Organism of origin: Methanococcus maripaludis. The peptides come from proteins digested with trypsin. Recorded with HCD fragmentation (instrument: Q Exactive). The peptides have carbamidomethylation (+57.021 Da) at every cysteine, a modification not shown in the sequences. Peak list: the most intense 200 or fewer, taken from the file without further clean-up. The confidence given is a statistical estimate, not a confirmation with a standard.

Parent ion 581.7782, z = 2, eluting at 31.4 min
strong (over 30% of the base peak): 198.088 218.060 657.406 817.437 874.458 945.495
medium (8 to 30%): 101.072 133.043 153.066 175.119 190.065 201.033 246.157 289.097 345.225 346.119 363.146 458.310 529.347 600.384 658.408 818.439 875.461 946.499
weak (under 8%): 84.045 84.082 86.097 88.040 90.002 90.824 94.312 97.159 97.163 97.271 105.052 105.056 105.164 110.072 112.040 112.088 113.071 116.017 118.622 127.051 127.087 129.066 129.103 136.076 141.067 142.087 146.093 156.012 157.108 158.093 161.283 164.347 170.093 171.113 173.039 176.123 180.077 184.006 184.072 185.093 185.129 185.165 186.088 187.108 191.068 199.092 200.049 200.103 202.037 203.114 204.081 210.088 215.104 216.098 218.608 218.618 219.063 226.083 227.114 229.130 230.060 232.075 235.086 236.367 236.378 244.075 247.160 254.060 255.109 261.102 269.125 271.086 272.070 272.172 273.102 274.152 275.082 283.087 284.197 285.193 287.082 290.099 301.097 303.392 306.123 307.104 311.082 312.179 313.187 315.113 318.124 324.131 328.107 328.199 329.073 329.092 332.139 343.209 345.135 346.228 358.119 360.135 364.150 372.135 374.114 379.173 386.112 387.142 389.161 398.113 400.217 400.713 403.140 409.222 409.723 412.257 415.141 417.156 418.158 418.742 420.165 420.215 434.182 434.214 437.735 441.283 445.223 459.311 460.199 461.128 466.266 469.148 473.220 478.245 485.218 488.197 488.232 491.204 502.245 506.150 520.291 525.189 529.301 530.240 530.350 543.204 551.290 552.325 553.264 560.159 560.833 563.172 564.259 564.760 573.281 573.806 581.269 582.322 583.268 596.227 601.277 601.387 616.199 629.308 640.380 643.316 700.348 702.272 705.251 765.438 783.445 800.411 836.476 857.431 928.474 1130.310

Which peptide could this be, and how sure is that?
{"GCAGCGAAIVAR": "99%"}

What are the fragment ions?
[(86.097, "L/I immonium"), (101.072, "int(AG-CO)"), (112.088, "R-NH3 immonium"), (129.066, "int(AG)"), (133.043, "C(cam) immonium"), (157.108, "y1-H2O"), (158.093, "y1-NH3"), (171.113, "int(VA)"), (175.119, "y1"), (176.123, "y1 iso1"), (185.129, "int(AI)"), (190.065, "a2"), (191.068, "a2 iso1"), (200.049, "b2-H2O"), (200.103, "int(GAA)"), (204.081, "int(CA-CO)"), (218.060, "b2"), (219.063, "b2 iso1"), (229.130, "y2-NH3"), (232.075, "int(CA)"), (246.157, "y2"), (247.160, "y2 iso1"), (261.102, "a3"), (271.086, "b3-H2O"), (275.082, "int(GCG)"), (284.197, "int(AIV)"), (289.097, "b3"), (290.099, "b3 iso1"), (313.187, "int(GAAI)"), (318.124, "a4"), (328.107, "b4-H2O"), (328.199, "y3-NH3"), (345.225, "y3"), (346.119, "b4"), (346.228, "y3 iso1"), (360.135, "int(CGAA)"), (400.713, "y8-NH3 2+"), (409.222, "y8 2+"), (409.723, "y8 2+ iso1"), (437.735, "y9 2+"), (441.283, "y4-NH3"), (458.310, "y4"), (459.311, "y4 iso1"), (506.150, "b5"), (529.347, "y5"), (530.350, "y5 iso1"), (553.264, "y11 2+"), (563.172, "b6"), (600.384, "y6"), (601.387, "y6 iso1"), (616.199, "b7-H2O"), (640.380, "y7-NH3"), (657.406, "y7"), (658.408, "y7 iso1"), (705.251, "b8"), (800.411, "y8-NH3"), (817.437, "y8"), (818.439, "y8 iso1"), (857.431, "y9-NH3"), (874.458, "y9"), (875.461, "y9 iso1"), (928.474, "y10-NH3"), (945.495, "y10"), (946.499, "y10 iso1")]

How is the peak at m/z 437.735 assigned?
The peak at m/z 437.735 is y9 2+: the last 9 residues (GCGAAIVAR), charge 2+.

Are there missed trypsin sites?
None were missed.

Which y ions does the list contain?
y1, y2, y3, y4, y5, y6, y7, y8, y9, y10 and y11.